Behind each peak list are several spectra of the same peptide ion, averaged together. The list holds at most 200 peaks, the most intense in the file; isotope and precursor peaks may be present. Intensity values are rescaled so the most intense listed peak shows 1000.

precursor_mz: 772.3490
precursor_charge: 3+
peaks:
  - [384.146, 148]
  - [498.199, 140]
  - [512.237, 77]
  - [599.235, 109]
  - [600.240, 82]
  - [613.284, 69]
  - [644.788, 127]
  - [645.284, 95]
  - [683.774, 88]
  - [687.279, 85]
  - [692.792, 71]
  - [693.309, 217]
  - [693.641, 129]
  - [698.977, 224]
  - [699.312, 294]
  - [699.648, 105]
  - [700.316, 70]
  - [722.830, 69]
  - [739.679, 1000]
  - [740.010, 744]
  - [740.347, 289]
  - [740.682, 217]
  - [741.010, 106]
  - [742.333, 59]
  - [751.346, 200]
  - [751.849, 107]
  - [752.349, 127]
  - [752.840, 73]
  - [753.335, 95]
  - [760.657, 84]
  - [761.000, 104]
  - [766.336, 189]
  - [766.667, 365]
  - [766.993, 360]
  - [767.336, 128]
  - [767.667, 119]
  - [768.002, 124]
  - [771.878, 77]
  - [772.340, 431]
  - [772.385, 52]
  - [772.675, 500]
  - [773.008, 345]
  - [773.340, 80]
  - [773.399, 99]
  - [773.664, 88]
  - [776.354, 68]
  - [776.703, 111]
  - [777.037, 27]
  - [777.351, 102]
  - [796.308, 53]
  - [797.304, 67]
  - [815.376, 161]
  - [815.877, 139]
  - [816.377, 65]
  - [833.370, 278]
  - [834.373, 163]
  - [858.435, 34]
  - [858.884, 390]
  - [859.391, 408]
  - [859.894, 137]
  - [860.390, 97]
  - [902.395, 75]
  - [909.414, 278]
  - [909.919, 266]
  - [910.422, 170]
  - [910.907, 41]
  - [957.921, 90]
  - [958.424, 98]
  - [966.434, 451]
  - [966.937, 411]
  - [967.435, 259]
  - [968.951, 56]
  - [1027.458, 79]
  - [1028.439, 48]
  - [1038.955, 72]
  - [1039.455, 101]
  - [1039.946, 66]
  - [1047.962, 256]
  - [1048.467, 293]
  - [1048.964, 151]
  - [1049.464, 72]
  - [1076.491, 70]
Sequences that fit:
#1 GYYNTSQGRPDGSVGYTYSSR (0.99)
Mods: none
Elemental formula: C99H143N29O36
Share of listed intensity explained: 72%
Stretches of unproven order: P10-D11, G12-V14, Y18-R21
Fragment annotation:
512.24	y(4)
613.28	y(5)
776.35	y(6)
833.37	y(7)
1076.49	y(10)
644.79	y(12)^2
722.83	y(13)^2
751.35	y(14)^2
815.38	y(15)^2
858.88	y(16)^2
909.41	y(17)^2
966.43	y(18)^2
1047.96	y(19)^2
698.98	y(19)^3
753.34	y(20)^3
384.15	b(3)
498.20	b(4)
599.24	b(5)
1027.46	b(9)
902.40	b(17)^2
742.33	y(14)-H2O^2
957.92	y(18)-NH3^2
1038.96	y(19)-H2O^2
1039.46	y(19)-NH3^2
796.31	b(7)-H2O
797.30	b(7)-NH3
683.77	b(13)-NH3^2
766.34	precursor-H2O^3
766.67	precursor-NH3^3
772.34	precursor^3
600.24	b(5) 13C
645.28	y(12)^2 13C
699.31	y(19)^3 13C
699.65	y(19)^3 13C2
751.85	y(14)^2 13C
752.35	y(14)^2 13C2
752.84	y(14)^2 13C3
766.99	precursor-NH3^3 13C
767.34	precursor-NH3^3 13C2
767.67	precursor-NH3^3 13C3
772.68	precursor^3 13C
773.01	precursor^3 13C2
773.34	precursor^3 13C3
815.88	y(15)^2 13C
816.38	y(15)^2 13C2
834.37	y(7) 13C
859.39	y(16)^2 13C
859.89	y(16)^2 13C2
860.39	y(16)^2 13C3
909.92	y(17)^2 13C
910.42	y(17)^2 13C2
958.42	y(18)-NH3^2 13C
966.94	y(18)^2 13C
967.44	y(18)^2 13C2
1039.95	y(19)-NH3^2 13C
1048.47	y(19)^2 13C
1048.96	y(19)^2 13C2
1049.46	y(19)^2 13C3

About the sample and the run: The sample comes from Zea mays. The technique used to fragment the peptides was CID.